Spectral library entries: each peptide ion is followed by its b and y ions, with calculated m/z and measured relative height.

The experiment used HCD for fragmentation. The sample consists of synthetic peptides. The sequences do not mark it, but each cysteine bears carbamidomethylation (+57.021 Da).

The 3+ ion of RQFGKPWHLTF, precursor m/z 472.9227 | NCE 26
166.086 661 y1
267.134 382 y2
285.167 59 b2
309.180 44 b5^2
357.706 29 b6^2
400.708 162 y6^2
432.235 88 b3
450.746 29 b7^2
489.257 397 b4
517.277 44 y4
519.275 999 b8^2
575.817 838 b9^2
617.352 397 b5
626.341 514 b10^2
703.356 29 y5
800.409 162 y6

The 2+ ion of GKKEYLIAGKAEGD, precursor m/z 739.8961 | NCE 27
134.045 50 y1
186.124 350 b2
191.066 70 y2
314.219 180 b3
320.109 60 y3
391.146 120 y4
443.261 350 b4
519.241 80 y5
544.827 110 b10^2
576.262 500 y6
580.345 210 b11^2
606.325 260 b5
644.867 779 b12^2
647.299 999 y7
673.377 310 b13^2
711.385 70 y13^2
719.409 440 b6
760.384 490 y8
832.493 559 b7
873.468 320 y9
903.530 330 b8
960.551 60 b9
1036.531 330 y10
1088.646 120 b10
1159.683 70 b11
1165.573 260 y11
1288.726 20 b12
1293.668 100 y12

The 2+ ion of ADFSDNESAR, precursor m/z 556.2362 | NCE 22
175.119 40 y1
187.071 200 b2
246.156 40 y2
333.188 140 y3
334.140 160 b3
389.670 20 y7^2
421.172 70 b4
462.231 90 y4
463.204 999 y8^2
520.718 80 y9^2
536.199 30 b5
576.274 130 y5
650.242 10 b6
691.301 260 y6
778.333 460 y7
925.401 170 y8
1040.428 20 y9

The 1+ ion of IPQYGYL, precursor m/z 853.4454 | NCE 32
211.144 290 b2
295.165 190 y2
339.203 509 b3
352.187 40 y3
502.266 240 b4
515.250 180 y4
559.287 180 b5
643.309 70 y5
722.351 210 b6
740.361 999 y6

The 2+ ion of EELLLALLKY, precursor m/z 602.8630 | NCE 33
182.081 829 y1
259.092 659 b2
310.176 999 y2
372.177 400 b3
423.260 260 y3
536.344 290 y4
607.381 589 y5
720.465 599 y6
833.549 290 y7
946.634 240 y8

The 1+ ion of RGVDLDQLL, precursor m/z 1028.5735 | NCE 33
214.130 20 b2
313.198 60 b3
428.225 709 b4
541.309 60 b5
656.336 999 b6
784.395 90 b7
897.479 80 b8

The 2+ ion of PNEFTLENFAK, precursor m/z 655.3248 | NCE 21
147.113 150 y1
212.103 779 b2
218.150 160 y2
341.146 919 b3
365.218 90 y3
479.261 320 y4
488.214 460 b4
589.262 210 b5
606.798 100 y10^2
608.304 500 y5
702.346 150 b6
721.388 440 y6
822.436 929 y7
831.388 160 b7
969.504 999 y8
1098.547 999 y9
1163.537 50 b10
1212.589 519 y10

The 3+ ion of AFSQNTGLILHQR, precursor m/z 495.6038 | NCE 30
175.119 120 y1
219.113 420 b2
220.622 70 y3^2
277.164 80 y4^2
303.178 270 y2
306.145 50 b3
333.706 70 y5^2
390.248 40 y6^2
418.759 120 y7^2
440.236 579 y3
469.283 180 y8^2
526.304 410 y9^2
548.246 10 b5
553.320 769 y4
590.333 110 y10^2
633.849 999 y11^2
666.405 480 y5
707.383 60 y12^2
779.489 110 y6
836.510 400 y7
937.558 200 y8
1051.601 270 y9

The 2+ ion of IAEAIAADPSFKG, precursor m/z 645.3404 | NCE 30
185.128 709 b2
204.134 110 y2
314.171 470 b3
351.203 70 y3
385.208 739 b4
438.235 60 y4
498.292 100 b5
535.287 999 y5
569.329 40 b6
640.366 10 b7
650.314 150 y6
721.352 280 y7
755.393 20 b8
792.389 809 y8
905.473 320 y9
976.510 220 y10
1105.552 190 y11
1176.589 110 y12

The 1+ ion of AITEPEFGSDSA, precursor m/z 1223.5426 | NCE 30
185.128 80 b2
286.176 80 b3
415.219 70 b4
583.236 290 y6
641.314 60 b6
788.383 30 b7
809.331 999 y8

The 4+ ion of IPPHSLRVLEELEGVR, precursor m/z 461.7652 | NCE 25
175.119 40 y1
211.144 60 b2
274.187 20 y2
287.171 30 y5^2
331.209 300 y3
381.561 10 b10^3
424.575 40 b11^3
460.251 370 y4
462.270 70 b12^3
507.316 20 b9^2
512.955 100 y13^3
532.288 10 b5
545.306 260 y14^3
571.838 60 b10^2
573.336 60 y5
577.656 999 y15^3
636.359 539 b11^2
692.901 110 b12^2
700.399 70 y12^2
768.928 40 y13^2
817.455 30 y14^2

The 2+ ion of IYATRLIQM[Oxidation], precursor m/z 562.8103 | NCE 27
166.053 230 y1
277.155 290 b2
294.112 160 y2
348.192 50 b3
407.196 30 y3
480.287 20 b8^2
506.268 40 y8^2
520.280 10 y4
605.341 50 b5
676.381 40 y5
718.425 90 b6
777.429 180 y6
831.509 320 b7
848.466 999 y7
959.567 240 b8
1011.529 290 y8

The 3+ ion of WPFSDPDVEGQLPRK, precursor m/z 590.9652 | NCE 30
147.113 30 y1
284.139 70 b2
349.719 170 y6^2
400.267 390 y3
414.240 90 y7^2
431.208 50 b3
463.775 160 y8^2
513.351 200 y4
521.288 30 y9^2
569.814 999 y10^2
627.328 130 y11^2
633.267 160 b5
641.409 120 y5
670.844 519 y12^2
698.431 589 y6
744.378 380 y13^2
792.904 899 y14^2
827.473 430 y7
845.346 360 b7
926.542 110 y8
944.415 120 b8
1041.569 30 y9
1073.457 30 b9
1138.621 260 y10
1253.648 30 y11
1340.680 60 y12

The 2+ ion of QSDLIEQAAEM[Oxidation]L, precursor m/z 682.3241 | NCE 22
132.102 160 y1
279.137 999 y2
331.125 60 b3
408.180 440 y3
444.209 340 b4
479.217 450 y4
550.254 579 y5
557.293 679 b5
678.313 450 y6
686.336 400 b6
807.355 779 y7
814.394 400 b7
885.431 519 b8
920.439 180 y8
956.468 480 b9
1085.511 639 b10